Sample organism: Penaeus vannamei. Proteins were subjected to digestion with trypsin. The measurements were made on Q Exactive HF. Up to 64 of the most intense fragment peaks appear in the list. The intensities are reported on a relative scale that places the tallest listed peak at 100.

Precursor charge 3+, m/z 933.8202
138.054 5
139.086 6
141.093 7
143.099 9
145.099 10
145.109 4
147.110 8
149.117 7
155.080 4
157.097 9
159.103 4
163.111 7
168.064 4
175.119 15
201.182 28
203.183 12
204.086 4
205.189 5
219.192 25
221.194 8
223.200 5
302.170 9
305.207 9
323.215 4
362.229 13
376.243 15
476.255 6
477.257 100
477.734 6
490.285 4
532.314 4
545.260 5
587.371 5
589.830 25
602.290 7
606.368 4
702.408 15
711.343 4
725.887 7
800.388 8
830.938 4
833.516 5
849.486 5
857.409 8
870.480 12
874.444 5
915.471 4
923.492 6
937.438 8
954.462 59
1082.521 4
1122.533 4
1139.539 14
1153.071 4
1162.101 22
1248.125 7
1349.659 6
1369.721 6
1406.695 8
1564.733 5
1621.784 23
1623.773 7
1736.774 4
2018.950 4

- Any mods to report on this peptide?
  Yes. Present: an iTRAQ 8-plex tag on the N-terminus and an iTRAQ 8-plex tag on K5.

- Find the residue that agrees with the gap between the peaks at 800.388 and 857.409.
  A residue mass of 57.021, that of glycine (G), matches the observed gap of 57.021.

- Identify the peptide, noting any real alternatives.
  - (+304.21)-GDPGK(+304.21)DGSAGPIGQPGPTGPSGER (confidence 0.99)

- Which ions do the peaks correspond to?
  [(175.119, "y1"), (545.260, "y5"), (602.290, "y6"), (800.388, "y8"), (857.409, "y9"), (954.462, "y10"), (477.734, "y10++"), (1082.521, "y11"), (1139.539, "y12"), (1349.659, "y14"), (1406.695, "y15"), (1564.733, "y17"), (1621.784, "y18"), (1162.101, "y22++"), (362.229, "b1"), (477.257, "b2"), (532.314, "b5++"), (589.830, "b6++"), (725.887, "b10++"), (923.492, "b14++"), (937.438, "y10-NH3"), (1122.533, "y12-NH3"), (1153.071, "y22-H2O++"), (155.080, "internal PG"), (702.408, "internal DPGK(+304.21)")]

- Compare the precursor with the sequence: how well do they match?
  m/z (calc) = 933.8209; error = -0.7 ppm.